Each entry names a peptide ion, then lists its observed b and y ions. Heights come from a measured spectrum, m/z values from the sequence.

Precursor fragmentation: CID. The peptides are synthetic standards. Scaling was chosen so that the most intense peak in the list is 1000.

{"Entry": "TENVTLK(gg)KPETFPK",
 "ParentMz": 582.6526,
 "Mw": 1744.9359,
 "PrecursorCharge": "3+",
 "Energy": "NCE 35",
 "masses": [231.098,244.166,345.140,359.692,423.740,444.209,492.282,514.790,545.257,563.317,601.351,627.838,651.874,658.341,701.409,718.377,751.896,758.430,822.951,846.472,900.479],
 "heights": [160,30,60,30,80,70,40,20,260,50,90,10,490,20,150,120,20,1000,60,20,40],
 "annotation": ["b2","y2","b3","y6++","y7++","b4","y4","b8++","b5","b9++","y9++","b10++","y10++","b6","y11++","y6","b12++","y12++","y13++","y7","b7"]}

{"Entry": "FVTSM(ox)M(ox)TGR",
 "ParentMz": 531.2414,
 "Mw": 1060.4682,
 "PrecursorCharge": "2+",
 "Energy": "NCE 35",
 "masses": [175.119,232.140,247.144,314.133,333.188,348.192,357.649,408.173,435.224,457.707,480.223,582.259,627.259,714.291,729.295,815.339,830.342],
 "heights": [10,51,275,20,41,102,20,827,20,41,92,20,122,204,20,1000,10],
 "annotation": ["y1","y2","b2","y5++","y3","b3","y6++","y7++","b4","y8++","y4","b5","y5","y6","b6","y7","b7"]}

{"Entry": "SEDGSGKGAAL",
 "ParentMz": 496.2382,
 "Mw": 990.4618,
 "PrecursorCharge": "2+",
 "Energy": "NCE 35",
 "masses": [203.139,217.082,331.198,332.109,388.201,389.130,395.172,430.691,452.722,459.293,476.162,516.314,533.184,603.346,660.367,661.279,718.300,775.394,789.337,860.374],
 "heights": [190,410,30,210,30,60,10,180,20,40,100,300,10,110,280,160,20,1000,370,530],
 "annotation": ["y2","b2","y4","b3","y9++","b4","b9++","b10++","y10++","y5","b5","y6","b6","y7","y8","b7","b8","y9","b9","b10"]}

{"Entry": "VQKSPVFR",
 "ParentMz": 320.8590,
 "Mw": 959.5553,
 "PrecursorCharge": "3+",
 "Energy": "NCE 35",
 "masses": [175.119,211.132,222.134,228.134,259.658,270.661,303.174,356.229,367.221,421.256,431.251,443.261,518.309,540.314,605.341],
 "heights": [125,107,89,250,250,143,125,89,1000,161,518,71,161,36,89],
 "annotation": ["y1","y3++","b4++","b2","y4++","b5++","y5++","b3","y6++","y3","y7++","b4","y4","b5","y5"]}

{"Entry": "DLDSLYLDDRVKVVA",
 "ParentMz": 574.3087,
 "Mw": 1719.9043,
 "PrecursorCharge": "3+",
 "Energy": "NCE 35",
 "masses": [229.118,344.145,393.745,431.177,451.259,507.801,515.355,544.261,589.332,645.874,653.320,689.390,707.325,746.904,816.436],
 "heights": [60,30,30,20,30,40,20,60,130,90,10,120,20,1000,50],
 "annotation": ["b2","b3","y7++","b4","y8++","y9++","y5","b5","y10++","y11++","b11++","y12++","b6","y13++","b14++"]}

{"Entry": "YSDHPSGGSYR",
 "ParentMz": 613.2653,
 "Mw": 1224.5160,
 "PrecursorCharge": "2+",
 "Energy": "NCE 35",
 "masses": [362.175,430.704,482.236,488.218,503.188,531.734,539.257,600.241,626.289,687.273,723.342,860.401,975.428,1051.412],
 "heights": [30,150,10,60,270,80,50,10,80,20,1000,30,20,20],
 "annotation": ["y7++","y8++","y4","y9++","b4","y10++","y5","b5","y6","b6","y7","y8","y9","b10"]}

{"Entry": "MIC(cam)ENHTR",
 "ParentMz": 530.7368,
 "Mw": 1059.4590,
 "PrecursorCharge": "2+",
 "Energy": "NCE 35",
 "masses": [175.119,245.132,276.167,405.162,408.674,413.226,443.681,465.217,648.248,656.311,785.307,816.342,886.355,929.426],
 "heights": [30,110,130,110,870,100,20,280,40,300,110,1000,50,60],
 "annotation": ["y1","b2","y2","b3","y6++","y3","b7++","y7++","b5","y5","b6","y6","b7","y7"]}

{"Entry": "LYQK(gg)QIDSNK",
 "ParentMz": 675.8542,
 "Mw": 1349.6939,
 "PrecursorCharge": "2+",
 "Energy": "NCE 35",
 "masses": [261.156,277.155,348.188,352.682,405.213,463.215,473.751,502.264,537.781,545.780,576.299,619.312,647.351,704.357,775.410,888.494,946.495,1003.521,1074.554,1090.553,1204.596,1237.617],
 "heights": [100,160,710,30,140,990,20,20,630,20,540,1000,580,620,310,650,840,640,390,90,120,20],
 "annotation": ["y2","b2","y3","y6++","b3","y4","y7++","b7++","y8++","b8++","y5","y9++","b4","y6","b5","b6","y7","b7","y8","b8","b9","y9"]}

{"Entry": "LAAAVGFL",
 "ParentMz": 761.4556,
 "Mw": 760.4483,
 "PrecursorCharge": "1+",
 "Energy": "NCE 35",
 "masses": [256.166,279.170,327.203,336.192,426.271,435.260,483.293,506.297,577.334,630.361],
 "heights": [10,30,60,10,250,110,150,70,90,1000],
 "annotation": ["b3","y2","b4","y3","b5","y4","b6","y5","y6","b7"]}

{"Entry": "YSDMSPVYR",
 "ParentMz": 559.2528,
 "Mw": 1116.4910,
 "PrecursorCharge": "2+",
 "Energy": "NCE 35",
 "masses": [175.119,251.103,267.655,338.182,366.130,434.205,437.251,477.721,497.170,534.303,584.202,621.336,681.255,752.376,780.323,867.403,943.387,954.435],
 "heights": [30,220,20,100,310,30,30,30,220,790,200,880,60,310,70,1000,60,170],
 "annotation": ["y1","b2","y4++","y2","b3","y7++","y3","y8++","b4","y4","b5","y5","b6","y6","b7","y7","b8","y8"]}

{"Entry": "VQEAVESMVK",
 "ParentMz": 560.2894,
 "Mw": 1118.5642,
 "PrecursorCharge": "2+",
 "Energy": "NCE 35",
 "masses": [228.134,246.181,357.177,377.222,428.214,464.254,510.755,527.282,593.296,656.325,692.365,743.357,763.402,874.398,892.444,973.466],
 "heights": [240,20,130,20,80,100,120,70,160,50,150,10,270,40,1000,60],
 "annotation": ["b2","y2","b3","y3","b4","y4","y9++","b5","y5","b6","y6","b7","y7","b8","y8","b9"]}

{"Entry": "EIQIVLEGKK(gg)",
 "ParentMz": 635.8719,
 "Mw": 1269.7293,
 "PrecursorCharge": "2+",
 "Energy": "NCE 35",
 "masses": [243.134,261.156,344.703,371.193,389.251,394.237,446.272,450.779,484.277,505.798,514.809,571.351,575.315,583.345,688.399,696.429,787.467,825.472,882.493,900.551,1010.588,1028.610,1141.694],
 "heights": [630,80,20,140,50,10,290,20,160,290,680,60,1000,220,550,320,490,90,60,240,40,550,30],
 "annotation": ["b2","y1","y5++","b3","y2","y6++","y3","y7++","b4","b9++","y8++","y9++","y4","b5","y5","b6","y6","b7","b8","y7","b9","y8","y9"]}